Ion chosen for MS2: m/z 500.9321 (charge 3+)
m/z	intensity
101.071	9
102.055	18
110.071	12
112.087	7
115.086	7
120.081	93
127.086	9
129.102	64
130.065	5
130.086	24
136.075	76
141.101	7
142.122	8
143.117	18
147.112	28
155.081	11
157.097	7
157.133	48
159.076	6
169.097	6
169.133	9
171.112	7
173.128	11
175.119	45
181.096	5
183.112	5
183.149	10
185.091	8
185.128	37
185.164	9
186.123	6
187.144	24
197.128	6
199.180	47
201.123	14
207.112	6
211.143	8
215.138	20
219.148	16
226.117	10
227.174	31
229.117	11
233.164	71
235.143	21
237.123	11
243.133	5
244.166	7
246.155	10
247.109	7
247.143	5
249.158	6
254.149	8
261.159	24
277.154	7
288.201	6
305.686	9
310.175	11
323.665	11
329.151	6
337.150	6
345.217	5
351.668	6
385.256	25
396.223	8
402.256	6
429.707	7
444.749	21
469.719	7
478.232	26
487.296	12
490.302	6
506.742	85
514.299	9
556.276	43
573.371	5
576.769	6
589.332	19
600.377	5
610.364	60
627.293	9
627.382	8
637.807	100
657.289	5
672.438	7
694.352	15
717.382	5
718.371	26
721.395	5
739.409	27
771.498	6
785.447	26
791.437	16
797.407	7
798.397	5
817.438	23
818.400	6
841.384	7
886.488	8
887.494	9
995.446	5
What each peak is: immonium E (102.06), immonium R-NH3 (112.09), immonium Y (136.08), y1 (175.12), a2 (199.18), b2 (227.17), internal-VGP (254.15), y5^2 (323.67), y3 (402.26), y7^2 (429.71), y8-NH3^2 (469.72), y8^2 (478.23), y9^2 (506.74), y10^2 (556.28), y11^2 (637.81), y12^2 (694.35), y7-NH3 (841.38), y9-NH3 (995.45)
Ranking:
#1 ILYVGPPDEDARR 0.99
Modified residues: none
Theoretical neutral mass: 1499.7732 Da
Mass error: +0.8 ppm
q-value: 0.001
From protein: AAA+ ATPase domain-containing protein (AXG93_2253s1010, A0A176VS97)

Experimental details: Sample source (organism): Marchantia polymorpha. The sample: run type: fraction series; material: thallus with rhizoids; pooled conditions: Tak-1, Tak-2, Mpfer-1, Mpmri-1; extract: strong cation exchange fractionation; fraction: SCX fraction 8. Digestion of the proteins employed trypsin. Acquired on Q Exactive Plus with HCD.